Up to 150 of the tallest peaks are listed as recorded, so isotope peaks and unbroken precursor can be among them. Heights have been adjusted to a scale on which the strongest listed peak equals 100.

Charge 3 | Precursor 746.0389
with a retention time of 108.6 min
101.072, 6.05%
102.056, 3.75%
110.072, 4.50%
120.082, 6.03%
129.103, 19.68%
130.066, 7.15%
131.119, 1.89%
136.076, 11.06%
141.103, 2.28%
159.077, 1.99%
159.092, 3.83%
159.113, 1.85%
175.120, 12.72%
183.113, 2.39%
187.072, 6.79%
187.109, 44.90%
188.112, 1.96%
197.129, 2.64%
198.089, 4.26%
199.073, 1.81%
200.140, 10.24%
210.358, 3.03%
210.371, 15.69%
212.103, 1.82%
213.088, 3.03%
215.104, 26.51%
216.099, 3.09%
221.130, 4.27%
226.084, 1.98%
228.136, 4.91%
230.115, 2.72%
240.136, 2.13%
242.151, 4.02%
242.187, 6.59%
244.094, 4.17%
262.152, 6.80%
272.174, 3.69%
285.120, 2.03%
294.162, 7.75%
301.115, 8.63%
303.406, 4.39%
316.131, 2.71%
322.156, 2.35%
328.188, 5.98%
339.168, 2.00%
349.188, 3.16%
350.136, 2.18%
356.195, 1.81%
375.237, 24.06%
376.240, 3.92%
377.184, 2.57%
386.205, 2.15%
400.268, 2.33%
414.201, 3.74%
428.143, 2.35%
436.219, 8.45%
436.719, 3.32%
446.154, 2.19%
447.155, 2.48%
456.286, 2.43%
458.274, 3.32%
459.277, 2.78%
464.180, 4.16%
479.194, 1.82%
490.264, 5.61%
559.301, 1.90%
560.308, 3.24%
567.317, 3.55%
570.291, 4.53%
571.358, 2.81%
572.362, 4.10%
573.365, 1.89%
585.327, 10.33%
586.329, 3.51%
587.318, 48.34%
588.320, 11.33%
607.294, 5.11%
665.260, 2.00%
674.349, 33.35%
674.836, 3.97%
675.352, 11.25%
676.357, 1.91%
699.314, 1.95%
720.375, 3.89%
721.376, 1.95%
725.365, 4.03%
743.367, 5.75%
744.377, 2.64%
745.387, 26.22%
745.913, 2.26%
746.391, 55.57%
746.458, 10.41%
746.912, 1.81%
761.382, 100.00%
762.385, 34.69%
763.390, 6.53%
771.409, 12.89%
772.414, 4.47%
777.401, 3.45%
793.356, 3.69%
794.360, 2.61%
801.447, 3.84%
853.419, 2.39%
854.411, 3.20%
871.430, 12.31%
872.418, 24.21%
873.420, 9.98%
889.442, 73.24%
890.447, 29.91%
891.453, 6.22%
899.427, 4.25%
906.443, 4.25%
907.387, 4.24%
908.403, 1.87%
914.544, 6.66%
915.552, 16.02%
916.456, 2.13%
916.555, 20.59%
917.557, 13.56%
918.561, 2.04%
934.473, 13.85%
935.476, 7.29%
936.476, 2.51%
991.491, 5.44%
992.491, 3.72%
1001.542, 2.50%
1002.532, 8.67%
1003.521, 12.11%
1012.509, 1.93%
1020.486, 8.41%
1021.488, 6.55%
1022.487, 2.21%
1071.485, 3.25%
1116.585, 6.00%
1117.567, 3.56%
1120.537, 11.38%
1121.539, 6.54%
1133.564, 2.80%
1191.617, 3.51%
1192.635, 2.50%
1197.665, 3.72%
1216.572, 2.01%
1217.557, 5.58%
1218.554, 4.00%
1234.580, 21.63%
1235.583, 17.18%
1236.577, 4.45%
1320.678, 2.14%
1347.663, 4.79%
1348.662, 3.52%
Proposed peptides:
#1 DVLKEWYGENIQSSPDLSR | very high, 99%
Mods: none
Elemental formula: C98H150N26O34
Calculated monoisotopic mass: 2235.0808 Da
Explained intensity: 68%
Observed mass: 2235.095 Da
Order taken from the database: D1-V2
Interpreted peaks:
- 175.12: y1 +R
- 262.15: y2 +S
- 375.24: y3 +L
- 490.26: y4 +D
- 587.32: y5 +P
- 294.16: y5++
- 674.35: y6 +S
- 761.38: y7 +S
- 889.44: y8 +Q
- 1002.53: y9 +I
- 215.10: b2 +DV
- 328.19: b3 +L
- 456.29: b4 +K
- 585.33: b5 +E
- 771.41: b6 +W
- 386.21: b6++
- 934.47: b7 +Y
- 991.49: b8 +G
- 1120.54: b9 +E
- 1234.58: b10 +N
- 1347.66: b11 +I
- 570.29: y5-NH3
- 743.37: y7-H2O
- 871.43: y8-H2O
- 872.42: y8-NH3
- 436.22: y8-H2O++
- 567.32: b5-H2O
- 916.46: b7-H2O
- 1216.57: b10-H2O
- 1217.56: b10-NH3
- 187.11: a2
- 159.08: internal GE-CO
- 187.07: internal GE
- 198.09: internal QS-H2O
- 200.14: internal NI-CO
- 213.09: internal PD
- 216.10: internal QS
- 226.08: internal EN-H2O
- 228.14: internal NI
- 242.15: internal IQ
- 242.19: internal LK
- 244.09: internal EN
- 301.12: internal GEN
- 316.13: internal EW
- 350.14: internal YGE
- 356.20: internal NIQ
- 414.20: internal GENI
- 464.18: internal YGEN
- 479.19: internal EWY
- 607.29: internal KEWY
- 101.07: Imm-Q
- 102.06: Imm-E
- 136.08: Imm-Y
- 159.09: Imm-W
- 188.11: a2 isotope
- 376.24: y3 isotope
- 436.72: y8-H2O++ isotope
- 586.33: b5 isotope
- 588.32: y5 isotope
- 675.35: y6 isotope
- 676.36: y6 2nd isotope
- 744.38: y7-H2O isotope
- 762.39: y7 isotope
- 763.39: y7 2nd isotope
- 772.41: b6 isotope
- 873.42: y8-NH3 isotope
- 890.45: y8 isotope
- 891.45: y8 2nd isotope
- 935.48: b7 isotope
- 936.48: b7 2nd isotope
- 992.49: b8 isotope
- 1121.54: b9 isotope
- 1218.55: b10-NH3 isotope
- 1235.58: b10 isotope
- 1236.58: b10 2nd isotope
- 1348.66: b11 isotope

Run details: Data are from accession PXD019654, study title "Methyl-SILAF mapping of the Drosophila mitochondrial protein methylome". The sample was taken from Drosophila melanogaster. enzyme=trypsin. Fragmentation was done with HCD.